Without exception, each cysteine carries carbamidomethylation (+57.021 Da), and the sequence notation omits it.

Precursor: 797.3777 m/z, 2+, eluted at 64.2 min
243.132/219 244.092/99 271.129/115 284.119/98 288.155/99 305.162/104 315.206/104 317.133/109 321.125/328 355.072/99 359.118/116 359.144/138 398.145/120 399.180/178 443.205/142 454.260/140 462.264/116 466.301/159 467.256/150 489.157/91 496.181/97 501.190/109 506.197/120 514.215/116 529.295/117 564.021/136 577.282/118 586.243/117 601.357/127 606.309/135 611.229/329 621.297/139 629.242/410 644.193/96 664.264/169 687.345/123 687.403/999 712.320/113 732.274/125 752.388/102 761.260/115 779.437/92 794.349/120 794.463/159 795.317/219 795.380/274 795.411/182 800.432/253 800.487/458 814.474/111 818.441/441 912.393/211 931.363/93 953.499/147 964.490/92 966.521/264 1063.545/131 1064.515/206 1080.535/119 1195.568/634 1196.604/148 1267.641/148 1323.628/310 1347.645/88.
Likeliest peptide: (+42.01)-DLQDDFMGGAEIIK (0.40)
Precursor neutral mass: 1592.741 Da
Peak assignments: a2 (243.132), b2 (271.129), internal-QDD (359.118), b4 (514.215), b5-18 (611.229), b5 (629.242), y7 (687.403), y8-18 (800.432), y8 (818.441), y10 (1080.535), y11 (1195.568), y12 (1323.628)

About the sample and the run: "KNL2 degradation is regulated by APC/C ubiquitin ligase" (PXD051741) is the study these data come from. The sample comes from Arabidopsis thaliana. Recorded for this sample: extract: IgG bead affinity purification, in-gel tryptic digest. Proteolysis: trypsin. Analysis was carried out on maXis.